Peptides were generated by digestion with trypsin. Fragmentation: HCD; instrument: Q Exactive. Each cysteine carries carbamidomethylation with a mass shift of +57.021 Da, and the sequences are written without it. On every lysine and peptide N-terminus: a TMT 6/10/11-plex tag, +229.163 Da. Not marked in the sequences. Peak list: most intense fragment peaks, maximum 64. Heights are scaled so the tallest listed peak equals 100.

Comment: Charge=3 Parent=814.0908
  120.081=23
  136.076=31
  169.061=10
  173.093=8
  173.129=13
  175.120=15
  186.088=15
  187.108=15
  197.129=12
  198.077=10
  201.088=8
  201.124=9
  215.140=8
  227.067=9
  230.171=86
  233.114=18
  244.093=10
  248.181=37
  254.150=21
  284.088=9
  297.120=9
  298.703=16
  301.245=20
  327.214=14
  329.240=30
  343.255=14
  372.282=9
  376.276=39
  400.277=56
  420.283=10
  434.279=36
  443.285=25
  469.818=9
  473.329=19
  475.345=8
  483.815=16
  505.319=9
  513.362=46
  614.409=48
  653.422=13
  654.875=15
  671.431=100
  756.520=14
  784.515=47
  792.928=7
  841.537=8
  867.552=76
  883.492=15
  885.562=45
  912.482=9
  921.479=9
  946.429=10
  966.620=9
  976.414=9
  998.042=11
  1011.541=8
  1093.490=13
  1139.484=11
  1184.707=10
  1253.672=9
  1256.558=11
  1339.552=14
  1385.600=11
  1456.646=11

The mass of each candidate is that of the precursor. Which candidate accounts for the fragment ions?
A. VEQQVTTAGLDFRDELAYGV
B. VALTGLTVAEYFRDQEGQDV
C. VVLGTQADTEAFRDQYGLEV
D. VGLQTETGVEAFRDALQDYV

Which one? B, VALTGLTVAEYFRDQEGQDV.

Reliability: 0.99
Labelled peaks: 233.114 y2; 946.429 y8; 1093.490 y9; 1256.558 y10; 1385.600 y11; 1456.646 y12; 329.240 b1; 400.277 b2; 513.362 b3; 614.409 b4; 671.431 b5; 784.515 b6; 885.562 b7; 1184.707 b10; 883.492 b14^2+; 653.422 b5-H2O; 867.552 b7-H2O; 966.620 b8-H2O; 301.245 a1; 372.282 a2; 756.520 a6; 173.093 internal-AE-CO; 173.129 internal-TV-CO; 186.088 internal-GQ; 197.129 internal-LT-H2O; 201.088 internal-AE; 201.124 internal-TV; 215.140 internal-LT; 244.093 internal-DQ; 120.081 Imm-F; 136.076 Imm-Y; 230.171 intact tag